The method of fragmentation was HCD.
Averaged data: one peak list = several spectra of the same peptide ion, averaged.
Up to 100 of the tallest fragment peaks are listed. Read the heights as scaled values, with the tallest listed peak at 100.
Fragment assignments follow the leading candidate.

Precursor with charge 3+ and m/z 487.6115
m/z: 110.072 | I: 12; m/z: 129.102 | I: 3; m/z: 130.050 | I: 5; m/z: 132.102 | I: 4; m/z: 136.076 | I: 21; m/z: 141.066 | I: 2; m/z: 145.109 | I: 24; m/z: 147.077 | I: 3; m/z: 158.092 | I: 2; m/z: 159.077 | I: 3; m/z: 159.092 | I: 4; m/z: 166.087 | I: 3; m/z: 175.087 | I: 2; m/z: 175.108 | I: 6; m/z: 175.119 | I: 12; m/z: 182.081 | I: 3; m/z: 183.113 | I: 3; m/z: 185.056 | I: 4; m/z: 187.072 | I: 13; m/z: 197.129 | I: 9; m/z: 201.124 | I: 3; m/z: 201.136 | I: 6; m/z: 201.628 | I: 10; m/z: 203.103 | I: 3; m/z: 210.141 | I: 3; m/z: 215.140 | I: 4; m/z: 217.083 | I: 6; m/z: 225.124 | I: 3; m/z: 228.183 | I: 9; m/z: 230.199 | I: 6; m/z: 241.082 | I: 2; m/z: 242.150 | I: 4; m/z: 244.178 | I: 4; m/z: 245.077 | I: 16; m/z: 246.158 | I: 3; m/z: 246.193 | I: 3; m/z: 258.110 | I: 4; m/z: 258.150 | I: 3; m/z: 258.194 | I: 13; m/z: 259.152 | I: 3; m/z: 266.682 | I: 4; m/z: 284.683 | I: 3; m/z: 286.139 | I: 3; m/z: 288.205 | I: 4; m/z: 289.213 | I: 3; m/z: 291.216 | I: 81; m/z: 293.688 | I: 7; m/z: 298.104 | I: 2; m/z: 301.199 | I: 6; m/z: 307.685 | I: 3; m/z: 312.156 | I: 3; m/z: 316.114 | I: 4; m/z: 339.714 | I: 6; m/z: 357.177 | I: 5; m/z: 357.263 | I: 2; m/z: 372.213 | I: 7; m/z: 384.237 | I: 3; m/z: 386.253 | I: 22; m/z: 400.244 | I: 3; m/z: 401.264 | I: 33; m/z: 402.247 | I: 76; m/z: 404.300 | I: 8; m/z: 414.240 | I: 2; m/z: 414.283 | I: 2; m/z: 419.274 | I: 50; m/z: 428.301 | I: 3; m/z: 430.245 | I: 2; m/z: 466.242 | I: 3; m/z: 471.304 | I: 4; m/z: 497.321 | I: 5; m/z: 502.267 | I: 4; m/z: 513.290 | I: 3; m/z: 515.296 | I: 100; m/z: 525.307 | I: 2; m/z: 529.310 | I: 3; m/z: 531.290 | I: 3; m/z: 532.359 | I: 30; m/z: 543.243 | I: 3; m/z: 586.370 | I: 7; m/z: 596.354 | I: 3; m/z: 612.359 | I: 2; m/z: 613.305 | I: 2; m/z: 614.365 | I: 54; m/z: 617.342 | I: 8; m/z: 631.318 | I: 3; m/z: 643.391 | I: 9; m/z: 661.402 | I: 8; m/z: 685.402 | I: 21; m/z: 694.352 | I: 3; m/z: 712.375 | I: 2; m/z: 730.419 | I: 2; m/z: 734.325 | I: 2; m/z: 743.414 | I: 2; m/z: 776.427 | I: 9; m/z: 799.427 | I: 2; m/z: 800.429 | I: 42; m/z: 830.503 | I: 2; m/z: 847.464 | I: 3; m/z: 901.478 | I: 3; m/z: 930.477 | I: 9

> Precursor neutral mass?
With 1.00728 as the proton mass, (m/z − 1.00728) × 3 = 1459.813 Da.

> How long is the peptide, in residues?
10 residues in total.

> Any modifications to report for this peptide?
Yes, this peptide carries an iTRAQ 4-plex tag on the N-terminus and an iTRAQ 4-plex tag on K10.

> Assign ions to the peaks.
515.296 (b3), 291.216 (y1), 402.247 (y2-17), 614.365 (b4), 419.274 (y2), 800.429 (b6), 401.264 (y2-18), 532.359 (y3), 145.109 (intact tag), 386.253 (b2), 685.402 (b5), 245.077 (int(DE)), 258.194 (b1), 187.072 (int(AD)), 201.628 (y2-17^2), 643.391 (y4-18), 776.427 (y5), 661.402 (y4), 586.370 (a4), 230.199 (a1), 217.083 (int(DE-28)), 357.177 (int(QEV)), 266.682 (y3^2), 242.150 (int(LQ)), 316.114 (int(ADE)), 258.110 (int(QE)), 847.464 (y6), 286.139 (int(VAD)), 159.077 (int(AD-28)), 596.354 (b4-18), 210.141 (y2^2), 298.104 (int(ADE-18))

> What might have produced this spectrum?
* (itraq4)-IQEVADELQK(itraq4): 99%

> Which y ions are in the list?
y1, y2, y3, y4, y5 and y6.

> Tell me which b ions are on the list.
b1, b2, b3, b4, b5 and b6.